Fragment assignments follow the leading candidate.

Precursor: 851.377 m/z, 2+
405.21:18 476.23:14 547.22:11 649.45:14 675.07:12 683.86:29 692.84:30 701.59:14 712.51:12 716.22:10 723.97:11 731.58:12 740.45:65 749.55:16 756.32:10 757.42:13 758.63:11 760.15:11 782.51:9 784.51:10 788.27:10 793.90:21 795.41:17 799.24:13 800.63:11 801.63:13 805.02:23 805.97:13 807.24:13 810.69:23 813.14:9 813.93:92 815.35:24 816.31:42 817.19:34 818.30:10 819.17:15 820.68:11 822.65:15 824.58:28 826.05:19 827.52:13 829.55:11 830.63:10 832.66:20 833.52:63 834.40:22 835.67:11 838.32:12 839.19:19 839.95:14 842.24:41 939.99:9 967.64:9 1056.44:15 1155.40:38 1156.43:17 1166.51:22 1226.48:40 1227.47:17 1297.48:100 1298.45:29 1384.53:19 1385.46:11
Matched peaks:
mz,ion
405.21,y4
476.23,y5 +A
547.22,y6 +A
712.51,y13++
793.90,y14++ +Y
799.24,b6
1056.44,b8 +KE
1155.40,b9 +V
1226.48,b10 +A
1297.48,b11 +A
1384.53,b12 +S
813.93,b14++ +LE
842.24,parent-H2O++
1156.43,b9 iso1
1227.47,b10 iso1
1298.45,b11 iso1
1385.46,b12 iso1
Peptide: DYFEDEKEVAASLEG (confidence 99%)
Molecular formula: C74H108N16O30
Calculated monoisotopic mass: 1700.7417 Da
Explained intensity: 38%
Bonds covered: 9 of 14
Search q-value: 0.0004
Residues whose order the peaks leave open: F3-E6, K7-E8, L13-E14

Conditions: Proteolysis was carried out with trypsin. MS2 fragmentation method: CID. The fragment scans are low resolution (about ±0.5 m/z).